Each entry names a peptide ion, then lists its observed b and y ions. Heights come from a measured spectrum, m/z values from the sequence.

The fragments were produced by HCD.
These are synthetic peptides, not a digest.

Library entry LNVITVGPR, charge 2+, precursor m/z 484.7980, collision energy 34
175.119;100% "y1"
228.134;20% "b2"
272.172;53% "y2"
529.309;11% "y5"
642.393;11% "y6"
741.462;8% "y7"
855.505;36% "y8"

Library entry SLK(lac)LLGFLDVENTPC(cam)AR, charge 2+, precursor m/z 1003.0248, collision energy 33
175.119;39% "y1"
201.123;15% "b2"
246.156;4% "y2"
401.239;100% "b3"
406.187;8% "y3"
514.324;23% "b4"
1378.642;17% "y12"

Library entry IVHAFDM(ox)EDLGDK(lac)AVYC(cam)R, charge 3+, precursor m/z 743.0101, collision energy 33
175.119;100% "y1"
213.160;7% "b2"
249.610;19% "y3 2+"
350.219;18% "b3"
421.256;8% "b4"
520.745;13% "y8 2+"
537.732;6% "b9 2+"
634.801;8% "y10 2+"
683.351;21% "b6"
830.387;10% "b7"
1040.483;25% "y8"
1074.456;38% "b9"
1244.562;9% "b11"
1359.589;9% "b12"

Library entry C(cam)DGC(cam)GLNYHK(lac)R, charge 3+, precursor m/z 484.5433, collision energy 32
175.119;100% "y1"
256.651;19% "y3 2+"
333.086;31% "b3"
338.182;32% "y4 2+"
375.235;37% "y2"
395.204;32% "y5 2+"
480.257;52% "y7 2+"
512.294;61% "y3"
588.783;27% "y9 2+"
675.357;28% "y4"
789.400;43% "y5"
902.484;3% "y6"
959.506;19% "y7"